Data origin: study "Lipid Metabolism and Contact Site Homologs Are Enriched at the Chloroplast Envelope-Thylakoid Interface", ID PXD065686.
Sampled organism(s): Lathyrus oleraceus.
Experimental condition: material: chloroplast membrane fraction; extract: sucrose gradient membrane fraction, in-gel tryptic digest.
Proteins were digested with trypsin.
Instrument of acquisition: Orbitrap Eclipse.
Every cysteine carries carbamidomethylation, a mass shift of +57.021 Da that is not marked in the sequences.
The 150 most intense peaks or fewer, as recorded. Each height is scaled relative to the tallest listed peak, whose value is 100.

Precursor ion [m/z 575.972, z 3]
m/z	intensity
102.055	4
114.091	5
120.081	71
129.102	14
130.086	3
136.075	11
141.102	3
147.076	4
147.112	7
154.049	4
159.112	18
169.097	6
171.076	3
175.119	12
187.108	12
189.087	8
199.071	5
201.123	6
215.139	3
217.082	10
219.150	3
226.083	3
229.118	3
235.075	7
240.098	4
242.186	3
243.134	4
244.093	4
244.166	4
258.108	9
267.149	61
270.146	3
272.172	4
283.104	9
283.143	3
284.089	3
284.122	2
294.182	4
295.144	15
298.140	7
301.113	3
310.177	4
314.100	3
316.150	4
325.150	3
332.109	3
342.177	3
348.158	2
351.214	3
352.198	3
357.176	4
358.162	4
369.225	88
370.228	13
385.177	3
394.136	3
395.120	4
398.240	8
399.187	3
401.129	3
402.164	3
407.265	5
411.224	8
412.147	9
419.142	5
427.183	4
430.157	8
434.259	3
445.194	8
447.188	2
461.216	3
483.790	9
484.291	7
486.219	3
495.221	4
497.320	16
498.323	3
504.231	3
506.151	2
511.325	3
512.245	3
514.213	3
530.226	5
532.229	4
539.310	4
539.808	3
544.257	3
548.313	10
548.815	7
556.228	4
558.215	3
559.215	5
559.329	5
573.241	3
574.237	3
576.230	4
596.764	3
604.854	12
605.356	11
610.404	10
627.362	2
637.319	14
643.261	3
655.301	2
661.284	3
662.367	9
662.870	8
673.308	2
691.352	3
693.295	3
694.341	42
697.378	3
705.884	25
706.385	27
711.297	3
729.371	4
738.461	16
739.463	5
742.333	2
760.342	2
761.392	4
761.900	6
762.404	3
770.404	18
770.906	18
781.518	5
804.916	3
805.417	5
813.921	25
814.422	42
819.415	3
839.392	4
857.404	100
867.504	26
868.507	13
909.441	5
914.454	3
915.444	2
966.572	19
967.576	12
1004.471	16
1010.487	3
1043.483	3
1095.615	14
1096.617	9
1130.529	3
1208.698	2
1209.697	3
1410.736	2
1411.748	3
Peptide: VSESDLEVEQLKPPR
Confidence in the match: very high, 99%
Chemical formula: C74H124N20O27
Calculated monoisotopic mass: 1724.8945 Da
Intensity explained: 48%
Bond coverage: 14 of 14
Protein match: 60S ribosomal protein L19 (KIW84_025144, A0A9D4YIQ2)
Residues: 86-100
Organism: Pisum sativum
Precursor neutral mass: 1724.894 Da
Order taken from the database: none
Labelled peaks:
- 102.055: imm(E)
- 159.112: a2
- 169.097: b2-H2O
- 175.119: y1
- 187.108: b2
- 272.172: y2
- 298.140: b3-H2O
- 314.100: int ESD-H2O
- 316.150: b3
- 332.109: int ESD
- 351.214: y3-H2O
- 352.198: y3-NH3
- 357.176: int VEQ
- 358.162: int DLE
- 369.225: y3
- 370.228: y3+i
- 419.142: int SESD
- 434.259: y7(2+)
- 445.194: int ESDL
- 483.790: y8(2+)
- 484.291: y8(2+)+i
- 486.219: int EVEQ
- 497.320: y4
- 498.323: y4+i
- 539.310: y9-H2O(2+)
- 539.808: y9-H2O(2+)+i
- 548.313: y9(2+)
- 548.815: y9(2+)+i
- 604.854: y10(2+)
- 605.356: y10(2+)+i
- 610.404: y5
- 662.367: y11(2+)
- 662.870: y11(2+)+i
- 705.884: y12(2+)
- 706.385: y12(2+)+i
- 738.461: y6
- 739.463: y6+i
- 742.333: b7-H2O
- 760.342: b7
- 761.392: y13-H2O(2+)
- 761.900: y13-H2O(2+)+i
- 762.404: y13-H2O(2+)+2i
- 770.404: y13(2+)
- 770.906: y13(2+)+i
- 804.916: y14-H2O(2+)
- 805.417: y14-H2O(2+)+i
- 813.921: y14(2+)
- 814.422: y14(2+)+i
- 867.504: y7
- 868.507: y7+i
- 966.572: y8
- 967.576: y8+i
- 1095.615: y9
- 1096.617: y9+i
- 1208.698: y10
- 1209.697: y10+i
Probably co-isolated: FFYGPETYK, charge 2, m/z 576.27; its peaks: y1 147.112, b2 295.144, y2 310.177, y3 411.224, y5 637.319, y6 694.341, y7 857.404, y8 1004.471